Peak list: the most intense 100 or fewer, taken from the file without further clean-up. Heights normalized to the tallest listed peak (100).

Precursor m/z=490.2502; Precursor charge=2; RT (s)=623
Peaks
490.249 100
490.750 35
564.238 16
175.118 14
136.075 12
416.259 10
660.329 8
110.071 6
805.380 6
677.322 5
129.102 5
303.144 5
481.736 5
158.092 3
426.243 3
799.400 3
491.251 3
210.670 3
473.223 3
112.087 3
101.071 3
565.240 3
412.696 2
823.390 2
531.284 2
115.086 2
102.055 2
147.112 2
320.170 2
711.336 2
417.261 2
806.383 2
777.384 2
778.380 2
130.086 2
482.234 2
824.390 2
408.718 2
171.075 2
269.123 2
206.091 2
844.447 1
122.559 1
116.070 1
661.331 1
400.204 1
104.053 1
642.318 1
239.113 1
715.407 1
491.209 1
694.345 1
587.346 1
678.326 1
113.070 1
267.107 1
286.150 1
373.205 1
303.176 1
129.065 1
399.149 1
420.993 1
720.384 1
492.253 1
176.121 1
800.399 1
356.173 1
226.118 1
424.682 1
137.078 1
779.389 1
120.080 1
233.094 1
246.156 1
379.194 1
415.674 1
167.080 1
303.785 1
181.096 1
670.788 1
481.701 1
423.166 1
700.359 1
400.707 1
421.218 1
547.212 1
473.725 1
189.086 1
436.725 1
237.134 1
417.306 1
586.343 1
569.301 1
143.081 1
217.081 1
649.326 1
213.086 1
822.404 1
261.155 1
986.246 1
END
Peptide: YREDLQR
Conf.: 99%
Other contenders: none
Formula: C41H66N14O14
Monoisotopic mass: 978.4883 Da
Mass error: -2.5 ppm
Bond coverage: 6 of 6
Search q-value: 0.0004
Protein: GRIP and coiled-coil domain-containing protein 2-like (LOC116301995, A0A6P8IJG5)
Peak assignments: 101.071: Q immonium; 102.055: E immonium; 112.087: R-NH3 immonium; 136.075: Y immonium; 137.078: Y immonium 13C; 158.092: y(1)-NH3+; 175.118: y(1)+; 176.121: y(1)+ 13C; 286.150: y(2)-NH3+; 303.144: b(2)-NH3+; 303.176: y(2)+; 320.170: b(2)+; 400.204: y(6)-NH3++; 400.707: y(6)-NH3++ 13C; 408.718: y(6)++; 416.259: y(3)+; 417.261: y(3)+ 13C; 421.218: a(3)+; 481.736: parent-NH3++; 482.234: parent-NH3++ 13C; 490.249: parent++; 490.750: parent++ 13C; 491.251: parent++ 13C2; 531.284: y(4)+; 547.212: b(4)-NH3+; 564.238: b(4)+; 565.240: b(4)+ 13C; 642.318: y(5)-H2O+; 649.326: a(5)+; 660.329: y(5)+; 661.331: y(5)+ 13C; 677.322: b(5)+; 678.326: b(5)+ 13C; 777.384: a(6)+; 778.380: a(6)+ 13C; 779.389: a(6)+ 13C2; 799.400: y(6)-NH3+; 800.399: y(6)-NH3+ 13C; 805.380: b(6)+; 806.383: b(6)+ 13C

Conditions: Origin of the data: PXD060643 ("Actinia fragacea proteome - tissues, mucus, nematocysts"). The sample originates from Actinia fragacea. The sample: extract: SDT buffer protein extract, trypsin digest. Digestion: trypsin. The instrument was Q Exactive HF, and the fragmentation method was HCD.